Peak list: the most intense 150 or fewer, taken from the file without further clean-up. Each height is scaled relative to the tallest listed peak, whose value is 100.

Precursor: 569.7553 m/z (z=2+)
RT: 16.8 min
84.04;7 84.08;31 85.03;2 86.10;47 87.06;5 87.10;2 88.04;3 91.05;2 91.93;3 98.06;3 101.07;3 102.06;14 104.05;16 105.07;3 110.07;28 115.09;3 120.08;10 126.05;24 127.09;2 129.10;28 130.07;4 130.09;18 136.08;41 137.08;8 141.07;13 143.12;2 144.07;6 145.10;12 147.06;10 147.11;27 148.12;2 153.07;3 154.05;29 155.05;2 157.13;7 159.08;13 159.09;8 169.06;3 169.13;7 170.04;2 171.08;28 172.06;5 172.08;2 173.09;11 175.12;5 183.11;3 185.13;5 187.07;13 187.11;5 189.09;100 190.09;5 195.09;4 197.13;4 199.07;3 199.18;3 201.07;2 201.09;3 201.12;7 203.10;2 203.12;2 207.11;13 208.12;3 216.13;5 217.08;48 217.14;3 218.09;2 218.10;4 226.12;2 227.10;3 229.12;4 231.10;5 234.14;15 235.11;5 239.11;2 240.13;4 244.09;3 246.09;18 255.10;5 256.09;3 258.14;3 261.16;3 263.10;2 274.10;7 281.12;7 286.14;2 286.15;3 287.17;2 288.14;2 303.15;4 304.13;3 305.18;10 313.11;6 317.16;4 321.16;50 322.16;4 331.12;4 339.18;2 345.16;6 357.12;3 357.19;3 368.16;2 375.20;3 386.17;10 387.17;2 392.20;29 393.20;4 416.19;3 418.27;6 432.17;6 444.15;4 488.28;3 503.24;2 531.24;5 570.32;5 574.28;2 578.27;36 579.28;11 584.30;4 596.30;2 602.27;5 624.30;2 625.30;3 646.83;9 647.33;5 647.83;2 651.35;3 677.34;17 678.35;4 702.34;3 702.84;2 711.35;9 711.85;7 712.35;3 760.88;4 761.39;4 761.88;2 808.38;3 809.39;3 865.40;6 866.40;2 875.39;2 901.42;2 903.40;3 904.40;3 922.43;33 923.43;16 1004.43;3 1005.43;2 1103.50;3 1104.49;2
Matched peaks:
y(1) +K: 147.11
y(2) +C[Propionamide]: 321.16
y(3) +A: 392.20
y(4) +W: 578.27
y(5) +V: 677.34
y(5)(2+): 339.18
y(6) +M: 808.38
y(7) +G: 865.40
y(8) +G: 922.43
b(2) +SE: 217.08
b(3) +G: 274.10
b(4) +G: 331.12
y(1)-H2O: 129.10
y(1)-NH3: 130.09
y(2)-H2O: 303.15
y(2)-NH3: 304.13
b(2)-H2O: 199.07
b(3)-H2O: 256.09
b(4)-H2O: 313.11
b(5)-H2O: 444.15
a(2): 189.09
internal EGG: 244.09
internal GGM: 246.09
internal GMV: 288.14
internal GGMV: 345.16
internal VWA: 357.19
internal WAC[Propionamide]: 432.17
internal VWAC[Propionamide]: 531.24
immonium E-H2O: 84.04
immonium K-NH3: 84.08
immonium E: 102.06
immonium M: 104.05
immonium W: 159.09
y(1) M+1: 148.12
a(2) M+1: 190.09
b(2) M+1: 218.09
y(2) M+1: 322.16
y(3) M+1: 393.20
y(4) M+1: 579.28
y(5) M+1: 678.35
y(6) M+1: 809.39
y(7) M+1: 866.40
y(8) M+1: 923.43
Proposed peptides: {"SEGGMVWAC[Propionamide]K": "highly likely"}
PTMs: propionamide on C9 | Formula: C48H75N13O15S2 | Monoisotopic mass: 1137.4947 Da | Mass error: +1.2 ppm | Share of listed intensity explained: 48% | Backbone bonds with an ion: 8 of 9 | From protein: Isocitrate dehydrogenase [NADP] (Cthe_0285, A3DC45) | Order taken from the database: S1-E2

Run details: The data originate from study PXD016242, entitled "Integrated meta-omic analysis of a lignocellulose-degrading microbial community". Cleaved with trypsin. Precursors were fragmented using HCD; instrument: Q Exactive.